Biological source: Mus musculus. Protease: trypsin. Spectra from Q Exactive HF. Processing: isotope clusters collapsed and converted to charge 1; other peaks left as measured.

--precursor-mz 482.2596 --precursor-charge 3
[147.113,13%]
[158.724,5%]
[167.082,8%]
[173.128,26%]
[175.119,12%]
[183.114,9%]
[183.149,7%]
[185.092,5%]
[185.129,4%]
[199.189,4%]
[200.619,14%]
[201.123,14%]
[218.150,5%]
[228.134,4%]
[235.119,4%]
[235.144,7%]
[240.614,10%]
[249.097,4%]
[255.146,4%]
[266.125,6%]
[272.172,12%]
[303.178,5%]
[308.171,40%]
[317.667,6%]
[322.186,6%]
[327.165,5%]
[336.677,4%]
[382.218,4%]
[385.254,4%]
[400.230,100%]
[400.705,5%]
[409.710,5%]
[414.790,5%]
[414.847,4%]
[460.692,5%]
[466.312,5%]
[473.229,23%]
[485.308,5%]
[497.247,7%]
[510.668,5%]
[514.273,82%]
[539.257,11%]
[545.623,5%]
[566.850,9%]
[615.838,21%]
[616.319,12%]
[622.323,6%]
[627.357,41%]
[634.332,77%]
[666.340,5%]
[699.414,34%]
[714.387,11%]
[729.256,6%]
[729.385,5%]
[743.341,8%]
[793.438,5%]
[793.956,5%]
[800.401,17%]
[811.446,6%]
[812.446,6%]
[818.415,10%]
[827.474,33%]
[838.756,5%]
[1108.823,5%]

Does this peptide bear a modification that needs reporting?
No, there is none to report.

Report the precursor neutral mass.
1443.757 Da, where the mass equals 3 times (m/z − 1.00728).

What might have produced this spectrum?
AVHPTQPSINPAGR
ID confidence: confident, 99%
Also possible: none

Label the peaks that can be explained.
167.082 = internal PS-H2O, 173.128 = internal SI-CO, 175.119 = y(1), 183.114 = internal SI-H2O, 185.092 = internal PS, 200.619 = y(4)++, 201.123 = internal SI, 228.134 = internal IN, 235.119 = internal HP, 303.178 = y(3), 308.171 = b(3), 317.667 = b(6)++, 327.165 = internal PTQ, 382.218 = y(4)-H2O, 400.230 = y(4), 400.705 = b(8)-H2O++, 409.710 = b(8)++, 497.247 = y(5)-NH3, 514.273 = y(5), 616.319 = b(6)-H2O, 627.357 = y(6), 634.332 = b(6), 714.387 = y(7), 793.438 = y(8)-H2O, 800.401 = b(8)-H2O, 811.446 = y(8), 818.415 = b(8)

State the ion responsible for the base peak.
m/z 400.230 represents y(4), namely the last 4 residues (PAGR), charge 1+.

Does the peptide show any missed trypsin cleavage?
No.